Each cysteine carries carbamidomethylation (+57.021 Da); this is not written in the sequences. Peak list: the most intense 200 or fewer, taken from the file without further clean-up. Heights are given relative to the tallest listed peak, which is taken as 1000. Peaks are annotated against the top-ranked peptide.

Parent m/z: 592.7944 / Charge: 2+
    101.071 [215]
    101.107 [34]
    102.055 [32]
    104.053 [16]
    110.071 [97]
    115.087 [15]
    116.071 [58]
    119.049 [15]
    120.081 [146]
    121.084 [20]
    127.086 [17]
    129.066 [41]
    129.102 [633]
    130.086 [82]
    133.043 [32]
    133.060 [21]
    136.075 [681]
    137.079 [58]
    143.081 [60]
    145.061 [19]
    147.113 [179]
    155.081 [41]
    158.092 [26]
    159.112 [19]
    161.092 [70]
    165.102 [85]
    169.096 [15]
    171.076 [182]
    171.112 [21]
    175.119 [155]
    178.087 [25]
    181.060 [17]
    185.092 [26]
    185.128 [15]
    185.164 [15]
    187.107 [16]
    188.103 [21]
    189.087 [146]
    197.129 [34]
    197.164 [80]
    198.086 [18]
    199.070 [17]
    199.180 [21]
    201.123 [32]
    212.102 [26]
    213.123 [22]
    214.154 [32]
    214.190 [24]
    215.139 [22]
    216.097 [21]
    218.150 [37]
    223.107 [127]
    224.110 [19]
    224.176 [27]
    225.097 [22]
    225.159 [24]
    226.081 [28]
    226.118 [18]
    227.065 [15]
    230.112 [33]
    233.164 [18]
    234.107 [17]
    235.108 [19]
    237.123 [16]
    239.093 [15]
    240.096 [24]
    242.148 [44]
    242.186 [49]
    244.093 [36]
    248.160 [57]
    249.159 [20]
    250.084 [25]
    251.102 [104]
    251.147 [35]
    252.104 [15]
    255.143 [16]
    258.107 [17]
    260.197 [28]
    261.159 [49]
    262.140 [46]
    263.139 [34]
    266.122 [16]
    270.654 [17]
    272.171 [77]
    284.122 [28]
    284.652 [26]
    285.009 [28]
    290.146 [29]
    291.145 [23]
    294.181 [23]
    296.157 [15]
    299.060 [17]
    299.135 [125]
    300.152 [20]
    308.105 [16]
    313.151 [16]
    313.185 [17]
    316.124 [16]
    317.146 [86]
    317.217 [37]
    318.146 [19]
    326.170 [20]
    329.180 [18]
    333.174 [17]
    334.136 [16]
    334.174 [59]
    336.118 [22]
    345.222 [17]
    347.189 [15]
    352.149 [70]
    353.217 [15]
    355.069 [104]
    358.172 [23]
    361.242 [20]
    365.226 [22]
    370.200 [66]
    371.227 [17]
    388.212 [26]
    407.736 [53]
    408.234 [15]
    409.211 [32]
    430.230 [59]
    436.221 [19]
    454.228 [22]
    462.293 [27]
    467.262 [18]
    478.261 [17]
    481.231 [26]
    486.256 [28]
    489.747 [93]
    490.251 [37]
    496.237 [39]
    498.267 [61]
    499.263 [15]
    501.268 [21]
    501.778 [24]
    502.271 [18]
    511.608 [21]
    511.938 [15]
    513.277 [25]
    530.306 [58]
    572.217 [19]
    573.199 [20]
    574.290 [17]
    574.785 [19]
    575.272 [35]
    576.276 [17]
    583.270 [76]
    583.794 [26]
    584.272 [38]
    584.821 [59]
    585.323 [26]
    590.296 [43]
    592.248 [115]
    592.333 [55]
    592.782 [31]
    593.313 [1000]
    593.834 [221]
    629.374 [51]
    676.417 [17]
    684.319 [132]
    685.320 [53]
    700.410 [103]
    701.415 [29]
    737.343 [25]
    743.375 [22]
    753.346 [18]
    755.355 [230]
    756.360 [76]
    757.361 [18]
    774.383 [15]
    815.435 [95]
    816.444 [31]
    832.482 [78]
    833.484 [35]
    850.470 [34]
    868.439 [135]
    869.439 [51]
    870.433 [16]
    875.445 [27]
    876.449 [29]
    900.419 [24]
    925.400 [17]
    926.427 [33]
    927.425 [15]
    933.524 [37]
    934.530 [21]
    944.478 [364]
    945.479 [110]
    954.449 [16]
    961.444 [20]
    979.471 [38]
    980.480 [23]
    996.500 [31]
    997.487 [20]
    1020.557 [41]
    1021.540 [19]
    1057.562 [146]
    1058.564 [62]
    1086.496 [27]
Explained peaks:
imm. Q: 101.071
imm. K: 101.107
imm. F: 120.081
imm. F iso1: 121.084
y1-H2O: 129.102
y1-NH3: 130.086
y1: 147.113
a2: 161.092
b2-H2O: 171.076
b2: 189.087
y2: 262.140
b3-H2O: 299.135
internal-QLA: 313.185
b3: 317.146
y3: 409.211
b4: 430.230
y9-H2O++: 489.747
y9-H2O++ iso1: 490.251
y4: 496.237
b5: 501.268
y5: 583.270
precursor-H2O++: 583.794
y5 iso1: 584.272
y6: 684.319
y6 iso1: 685.320
y7-H2O: 737.343
y7: 755.355
y7 iso1: 756.360
y7 iso2: 757.361
y8: 868.439
y8 iso1: 869.439
y9-NH3: 979.471
y9-NH3 iso1: 980.480
y9: 996.500
Assignment: STQLATSSFDK - 0.99
Modifications: none | Mass error: +1.8 ppm | Explained intensity: 30% | Cleavages seen: 9 of 10 | Precursor neutral mass: 1183.574 Da | Cleavage: one end was not made by the enzyme

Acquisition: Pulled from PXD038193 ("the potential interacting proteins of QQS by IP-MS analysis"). The sample was sourced from Arabidopsis thaliana. Sample conditions: material: anthers; time: flower stage 12-15; genotype: QQS overexpression (35S:QQS-Flag); extract: anti-FLAG immunoprecipitation. Digestion protease: trypsin. Run on LTQ, fragmented with HCD.